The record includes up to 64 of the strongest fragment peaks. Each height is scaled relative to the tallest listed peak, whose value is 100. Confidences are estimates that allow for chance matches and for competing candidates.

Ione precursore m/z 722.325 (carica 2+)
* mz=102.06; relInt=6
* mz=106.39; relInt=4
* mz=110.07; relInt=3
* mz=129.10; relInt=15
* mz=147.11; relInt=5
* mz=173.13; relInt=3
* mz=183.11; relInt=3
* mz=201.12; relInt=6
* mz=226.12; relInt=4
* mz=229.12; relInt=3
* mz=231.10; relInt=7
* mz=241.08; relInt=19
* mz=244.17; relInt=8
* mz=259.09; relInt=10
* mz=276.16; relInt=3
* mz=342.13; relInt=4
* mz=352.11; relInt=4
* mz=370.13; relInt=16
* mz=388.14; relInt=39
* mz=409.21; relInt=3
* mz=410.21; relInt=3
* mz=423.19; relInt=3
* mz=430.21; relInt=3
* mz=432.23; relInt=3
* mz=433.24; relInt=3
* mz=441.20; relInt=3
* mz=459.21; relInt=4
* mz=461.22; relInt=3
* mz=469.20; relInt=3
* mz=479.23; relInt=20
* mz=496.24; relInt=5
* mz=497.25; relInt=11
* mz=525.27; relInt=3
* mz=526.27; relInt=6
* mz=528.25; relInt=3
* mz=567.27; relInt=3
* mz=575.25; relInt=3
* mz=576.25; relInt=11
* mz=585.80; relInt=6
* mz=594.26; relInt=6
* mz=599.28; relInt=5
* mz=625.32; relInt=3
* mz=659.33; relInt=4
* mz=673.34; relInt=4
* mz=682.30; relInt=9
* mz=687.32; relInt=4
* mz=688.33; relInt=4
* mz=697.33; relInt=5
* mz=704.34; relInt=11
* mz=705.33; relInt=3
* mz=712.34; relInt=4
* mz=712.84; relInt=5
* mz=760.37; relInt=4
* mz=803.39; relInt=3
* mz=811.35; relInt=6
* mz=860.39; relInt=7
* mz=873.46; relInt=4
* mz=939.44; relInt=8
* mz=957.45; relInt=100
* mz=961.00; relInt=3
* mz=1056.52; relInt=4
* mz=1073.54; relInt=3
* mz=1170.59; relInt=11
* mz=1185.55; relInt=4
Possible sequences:
#1 EEEVPGGFAHDEK, secure
Modifications: none | Chemical formula: C62H90N16O24 | Bond coverage: 8 of 12 | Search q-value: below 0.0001 | Source protein: Dissimilatory-type sulfite reductase subunit alpha (dsrA, A0A4P6I528) | Measured neutral mass: 1442.635 Da | Order taken from the database: G6-F8, H10-D11
Peak assignments:
* 102.06 = a1
* 110.07 = immonium H
* 129.10 = y1-H2O
* 147.11 = y1
* 201.12 = int. EV-CO
* 229.12 = int. EV
* 231.10 = a2
* 241.08 = b2-H2O
* 259.09 = b2
* 276.16 = y2
* 370.13 = b3-H2O
* 388.14 = b3
* 430.21 = int. PGGFA
* 469.20 = b4-H2O
* 479.23 = y9(2+)
* 528.25 = y4
* 567.27 = int. PGGFAH
* 599.28 = y5
* 860.39 = y8
* 939.44 = y9-H2O
* 957.45 = y9
* 1056.52 = y10
* 1185.55 = y11

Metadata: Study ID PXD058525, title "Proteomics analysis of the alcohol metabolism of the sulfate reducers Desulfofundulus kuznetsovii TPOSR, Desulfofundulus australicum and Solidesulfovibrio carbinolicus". The protease used was trypsin. Which instrument and fragmentation? Orbitrap Exploris 480 and HCD.